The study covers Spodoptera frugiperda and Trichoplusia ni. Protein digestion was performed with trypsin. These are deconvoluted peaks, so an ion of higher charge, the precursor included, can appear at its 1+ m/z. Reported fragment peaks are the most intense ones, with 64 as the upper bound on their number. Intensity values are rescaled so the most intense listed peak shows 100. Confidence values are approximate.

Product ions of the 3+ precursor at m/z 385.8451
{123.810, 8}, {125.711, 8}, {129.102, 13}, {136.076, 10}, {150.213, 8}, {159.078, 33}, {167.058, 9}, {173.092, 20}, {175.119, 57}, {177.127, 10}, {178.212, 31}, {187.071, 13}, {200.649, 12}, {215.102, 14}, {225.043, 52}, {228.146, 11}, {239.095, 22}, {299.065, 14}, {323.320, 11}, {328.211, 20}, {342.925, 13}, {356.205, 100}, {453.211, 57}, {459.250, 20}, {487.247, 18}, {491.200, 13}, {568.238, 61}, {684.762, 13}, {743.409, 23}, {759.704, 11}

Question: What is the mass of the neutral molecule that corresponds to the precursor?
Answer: Using (m/z − 1.00728) × 3, the mass is 1154.513 Da.

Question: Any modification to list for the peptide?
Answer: Negative.

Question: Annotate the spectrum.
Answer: 136.076 [Y immonium], 175.119 [y1], 228.146 [b2], 328.211 [a3], 356.205 [b3], 453.211 [y3], 459.250 [a4], 487.247 [b4], 568.238 [y4]

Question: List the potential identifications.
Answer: RAQMTDYDR [secure]

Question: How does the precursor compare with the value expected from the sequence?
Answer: The error is -0.3 ppm, given a calculated m/z of 385.8452.

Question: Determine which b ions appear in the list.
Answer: b2, b3 and b4.

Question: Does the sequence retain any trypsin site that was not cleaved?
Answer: 1 left uncut: after R1.